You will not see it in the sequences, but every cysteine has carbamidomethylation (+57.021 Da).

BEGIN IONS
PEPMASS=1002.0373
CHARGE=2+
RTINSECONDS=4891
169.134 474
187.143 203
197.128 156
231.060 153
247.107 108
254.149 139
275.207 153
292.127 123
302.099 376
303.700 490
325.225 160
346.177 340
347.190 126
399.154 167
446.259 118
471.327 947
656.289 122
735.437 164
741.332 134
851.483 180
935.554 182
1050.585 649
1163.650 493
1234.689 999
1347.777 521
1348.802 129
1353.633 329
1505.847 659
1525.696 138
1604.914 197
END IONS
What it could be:
  DDAPVGTLAIDSIYTPVKK (confidence 99%)
Mods: none
Formula: C90H147N21O30
Share of listed intensity explained: 74%
Backbone bonds with an ion: 12 of 18
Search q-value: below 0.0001
Protein match: DNA-directed RNA polymerase subunit alpha (rpoA, Q8DS36)
Residues: 155-173
Observed mass: 2002.060 Da
Order not fixed by the main ion series: G6-T7, S12-I13, Y14-T15, P16-V17
Assigned peaks:
| m/z | ion |
|---|---|
| 169.134 | PV-CO internal |
| 197.128 | PV internal |
| 231.060 | b2 |
| 254.149 | PVG internal |
| 275.207 | y2 |
| 302.099 | b3 |
| 399.154 | b4 |
| 471.327 | y4 |
| 656.289 | b7 |
| 735.437 | y6 |
| 851.483 | y16 2+ |
| 935.554 | y8 |
| 1050.585 | y9 |
| 1163.650 | y10 |
| 1234.689 | y11 |
| 1347.777 | y12 |
| 1505.847 | y14 |
| 1604.914 | y15 |

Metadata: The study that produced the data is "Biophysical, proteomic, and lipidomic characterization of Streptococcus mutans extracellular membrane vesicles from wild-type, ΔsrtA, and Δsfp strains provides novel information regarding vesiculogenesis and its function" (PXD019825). The origin of the sample is Streptococcus mutans serotype C. Sample details: material: cytoplasmic membrane; medium: Terleckyj defined medium; genotype: srtA deletion. Peptides were produced with trypsin as the protease. The instrument used was Q Exactive HF.